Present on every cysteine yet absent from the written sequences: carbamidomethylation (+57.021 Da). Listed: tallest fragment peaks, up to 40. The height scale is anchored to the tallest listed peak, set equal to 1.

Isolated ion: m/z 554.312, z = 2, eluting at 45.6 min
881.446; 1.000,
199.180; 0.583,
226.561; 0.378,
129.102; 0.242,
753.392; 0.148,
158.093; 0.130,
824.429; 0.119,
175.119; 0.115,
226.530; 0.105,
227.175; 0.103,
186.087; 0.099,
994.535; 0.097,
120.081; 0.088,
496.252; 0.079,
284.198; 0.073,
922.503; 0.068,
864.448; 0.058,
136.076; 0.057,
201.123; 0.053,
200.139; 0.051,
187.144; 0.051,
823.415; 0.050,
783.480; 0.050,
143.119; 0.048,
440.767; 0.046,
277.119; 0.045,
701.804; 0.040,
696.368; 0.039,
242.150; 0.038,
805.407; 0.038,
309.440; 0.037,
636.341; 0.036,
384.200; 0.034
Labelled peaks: y1 at 175.119; y4 at 496.252; y6 at 696.368; y7 at 753.392; y8 at 824.429; y9 at 881.446; y10 at 994.535; b2 at 227.175; b3 at 284.198; y1-NH3 at 158.093; a2 at 199.180; int. GAG at 186.087; int. SI at 201.123; int. IGA at 242.150; imm. Y at 136.076
Best match: IIGAGSIASYR
ID confidence: moderate
Other candidates: ILGAGSIASYR [very low]

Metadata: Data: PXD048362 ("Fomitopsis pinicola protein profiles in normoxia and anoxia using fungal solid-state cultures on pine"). Taxon: Fomitopsis pinicola. Enzymatic digestion was performed using trypsin. Spectrometer: Orbitrap Exploris 480.